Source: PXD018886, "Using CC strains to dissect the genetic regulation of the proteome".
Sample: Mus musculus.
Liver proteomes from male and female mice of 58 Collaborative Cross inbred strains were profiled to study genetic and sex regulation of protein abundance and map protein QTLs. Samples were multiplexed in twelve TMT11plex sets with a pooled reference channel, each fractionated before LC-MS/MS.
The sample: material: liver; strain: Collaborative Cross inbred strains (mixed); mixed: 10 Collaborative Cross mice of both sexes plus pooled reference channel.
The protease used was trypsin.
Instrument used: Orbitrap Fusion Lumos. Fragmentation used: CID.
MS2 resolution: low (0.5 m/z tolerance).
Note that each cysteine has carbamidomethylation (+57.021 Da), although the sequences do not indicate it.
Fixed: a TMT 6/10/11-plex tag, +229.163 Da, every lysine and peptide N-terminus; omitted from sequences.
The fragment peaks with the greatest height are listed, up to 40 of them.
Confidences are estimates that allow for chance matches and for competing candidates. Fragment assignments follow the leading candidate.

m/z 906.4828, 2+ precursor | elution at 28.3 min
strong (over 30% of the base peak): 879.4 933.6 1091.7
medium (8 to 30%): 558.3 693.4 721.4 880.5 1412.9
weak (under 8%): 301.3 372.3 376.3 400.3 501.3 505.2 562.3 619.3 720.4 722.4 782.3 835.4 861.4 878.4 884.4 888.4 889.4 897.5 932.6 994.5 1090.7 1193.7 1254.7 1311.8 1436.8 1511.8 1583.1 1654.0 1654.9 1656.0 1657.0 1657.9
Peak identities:
376.3  y1 +K
505.2  y2 +E
562.3  y3 +G
619.3  y4 +G
782.3  y5 +Y
879.4  y6 +P
1091.7  y8 +PD
1254.7  y9 +Y
1311.8  y10 +G
1412.9  y11 +T
1511.8  y12 +V
301.3  b1 +A
400.3  b2 +V
501.3  b3 +T
558.3  b4 +G
721.4  b5 +Y
933.6  b7 +PD
1193.7  b9 +PY
1436.8  b12 +GGE
861.4  y6-H2O
372.3  a2
693.4  a5
897.5  precursor-H2O 2+
722.4  b5 13C
880.5  y6 13C
Proposed peptides:
  AVTGYPDPYGGEK - 99%
Modifications: only the fixed ones; Theoretical neutral mass: 1810.9507 Da; Error: +0.2 ppm; Backbone bonds with an ion: 11 of 12; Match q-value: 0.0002; Protein: Epiplakin (Eppk1, Q8R0W0); Position in protein: 125-137; Stretches of unproven order: P6-D7